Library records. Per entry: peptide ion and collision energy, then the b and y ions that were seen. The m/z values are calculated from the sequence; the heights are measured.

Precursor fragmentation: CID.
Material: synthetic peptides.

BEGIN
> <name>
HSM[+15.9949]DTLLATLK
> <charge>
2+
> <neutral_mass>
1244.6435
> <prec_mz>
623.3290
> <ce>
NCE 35
#Product m/z | relative abundance % | label
225.0982 | 44 | b2
260.1969 | 33 | y2
361.2445 | 44 | y3
407.6918 | 22 | b7²⁺
432.2816 | 44 | y4
443.2104 | 22 | b8²⁺
487.1606 | 44 | b4
493.7342 | 11 | b9²⁺
545.3657 | 33 | y5
554.7996 | 22 | y10²⁺
658.4498 | 11 | y6
701.2923 | 33 | b6
759.4974 | 67 | y7
814.3763 | 56 | b7
874.5244 | 44 | y8
885.4135 | 33 | b8
986.4612 | 33 | b9
1021.5598 | 78 | y9
1099.5452 | 22 | b10
1108.5918 | 100 | y10
END

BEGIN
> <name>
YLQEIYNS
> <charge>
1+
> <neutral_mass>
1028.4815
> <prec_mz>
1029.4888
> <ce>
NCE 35
#Product m/z | relative abundance % | label
383.1561 | 1 | y3
405.2133 | 5 | b3
496.2402 | 3 | y4
534.2559 | 26 | b4
625.2828 | 5 | y5
647.3399 | 75 | b5
753.3414 | 15 | y6
810.4033 | 77 | b6
866.4254 | 4 | y7
924.4462 | 100 | b7
END

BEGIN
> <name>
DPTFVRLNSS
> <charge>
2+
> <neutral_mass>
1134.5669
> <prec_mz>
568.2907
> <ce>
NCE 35
#Product m/z | relative abundance % | label
193.0819 | 9 | y2
213.0870 | 8 | b2
307.1248 | 3 | y3
314.1347 | 19 | b3
411.7271 | 2 | y7²⁺
415.2320 | 8 | b7²⁺
420.2089 | 4 | y4
461.2031 | 20 | b4
462.2509 | 31 | y8²⁺
472.2534 | 17 | b8²⁺
510.7773 | 14 | y9²⁺
515.7695 | 88 | b9²⁺
560.2715 | 31 | b5
576.3100 | 43 | y5
675.3784 | 100 | y6
716.3726 | 17 | b6
822.4468 | 47 | y7
829.4567 | 18 | b7
923.4945 | 19 | y8
943.4996 | 27 | b8
1030.5316 | 3 | b9
END

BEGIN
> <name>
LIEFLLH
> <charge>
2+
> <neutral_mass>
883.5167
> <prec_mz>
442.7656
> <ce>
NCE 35
#Product m/z | relative abundance % | label
156.0768 | 4 | y1
227.1754 | 46 | b2
269.1608 | 4 | y2
356.2180 | 9 | b3
382.2449 | 5 | y3
386.2236 | 3 | y6²⁺
503.2864 | 2 | b4
529.3133 | 14 | y4
616.3705 | 4 | b5
658.3559 | 100 | y5
729.4545 | 2 | b6
771.4399 | 3 | y6
END

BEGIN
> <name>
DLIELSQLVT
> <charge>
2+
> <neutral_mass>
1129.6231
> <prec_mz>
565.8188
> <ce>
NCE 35
#Product m/z | relative abundance % | label
219.1339 | 6 | y2
229.1183 | 9 | b2
332.2180 | 4 | y3
342.2024 | 12 | b3
460.2766 | 12 | y4
471.2449 | 14 | b4
547.3086 | 100 | y5
584.3290 | 48 | b5
660.3926 | 11 | y6
671.3610 | 17 | b6
789.4352 | 25 | y7
799.4196 | 11 | b7
902.5193 | 5 | y8
912.5037 | 33 | b8
1011.5721 | 90 | b9
END

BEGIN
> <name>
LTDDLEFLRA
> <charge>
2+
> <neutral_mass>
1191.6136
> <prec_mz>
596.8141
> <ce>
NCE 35
#Product m/z | relative abundance % | label
215.1390 | 8 | b2
246.1561 | 26 | y2
359.2401 | 9 | y3
374.7213 | 1 | y6²⁺
432.2347 | 5 | y7²⁺
445.1929 | 6 | b4
489.7482 | 2 | y8²⁺
506.3085 | 20 | y4
540.2720 | 16 | y9²⁺
552.2902 | 100 | b9²⁺
558.2770 | 25 | b5
635.3511 | 27 | y5
687.3196 | 11 | b6
748.4352 | 9 | y6
834.3880 | 7 | b7
863.4622 | 4 | y7
947.4720 | 13 | b8
978.4891 | 26 | y8
1079.5367 | 4 | y9
END

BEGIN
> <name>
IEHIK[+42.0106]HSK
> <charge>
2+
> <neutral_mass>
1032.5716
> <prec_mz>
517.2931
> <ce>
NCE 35
#Product m/z | relative abundance % | label
234.1448 | 6 | y2
243.1339 | 5 | b2
371.2037 | 16 | y3
380.1928 | 16 | b3
396.2298 | 100 | y6²⁺
400.7243 | 2 | b6²⁺
444.2403 | 6 | b7²⁺
460.7511 | 13 | y7²⁺
493.2769 | 10 | b4
541.3093 | 20 | y4
654.3933 | 19 | y5
663.3824 | 10 | b5
791.4523 | 20 | y6
800.4413 | 12 | b6
887.4734 | 10 | b7
END

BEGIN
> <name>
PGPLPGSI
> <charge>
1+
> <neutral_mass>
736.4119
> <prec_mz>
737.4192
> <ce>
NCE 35
#Product m/z | relative abundance % | label
219.1339 | 1 | y2
252.1343 | 17 | b3
276.1554 | 2 | y3
365.2183 | 71 | b4
373.2082 | 100 | y4
462.2711 | 10 | b5
486.2922 | 4 | y5
519.2925 | 11 | b6
583.3450 | 32 | y6
606.3246 | 24 | b7
640.3665 | 7 | y7
END

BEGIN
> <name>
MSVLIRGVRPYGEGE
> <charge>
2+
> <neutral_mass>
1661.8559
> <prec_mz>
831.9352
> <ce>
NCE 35
#Product m/z | relative abundance % | label
318.1482 | 10 | b3
391.1460 | 2 | y4
428.7573 | 1 | b8²⁺
431.2323 | 5 | b4
482.2302 | 1 | y9²⁺
506.8079 | 6 | b9²⁺
544.3163 | 3 | b5
554.2093 | 3 | y5
555.3342 | 1 | b10²⁺
560.2807 | 3 | y10²⁺
616.8228 | 3 | y11²⁺
636.8659 | 4 | b11²⁺
651.2620 | 42 | y6
665.3766 | 11 | b12²⁺
673.3647 | 6 | y12²⁺
700.4174 | 23 | b6
722.8990 | 8 | y13²⁺
729.8979 | 100 | b13²⁺
757.4389 | 12 | b7
758.4086 | 31 | b14²⁺
766.4150 | 7 | y14²⁺
807.3632 | 14 | y7
856.5073 | 11 | b8
906.4316 | 7 | y8
963.4531 | 65 | y9
1012.6085 | 21 | b9
1119.5542 | 2 | y10
1329.7460 | 7 | b12
1515.8101 | 2 | b14
END

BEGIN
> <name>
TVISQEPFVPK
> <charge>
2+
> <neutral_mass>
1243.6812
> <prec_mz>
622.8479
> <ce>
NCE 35
#Product m/z | relative abundance % | label
201.1234 | 14 | b2
244.1656 | 63 | y2
314.2074 | 9 | b3
343.2340 | 4 | y3
401.2395 | 3 | b4
422.7318 | 5 | y7²⁺
466.2478 | 1 | y8²⁺
522.7899 | 61 | y9²⁺
529.2980 | 6 | b5
572.3240 | 1 | y10²⁺
587.3552 | 29 | y5
658.3406 | 13 | b6
716.3978 | 23 | y6
844.4564 | 13 | y7
902.4618 | 3 | b8
931.4883 | 39 | y8
1001.5302 | 100 | b9
1044.5724 | 37 | y9
END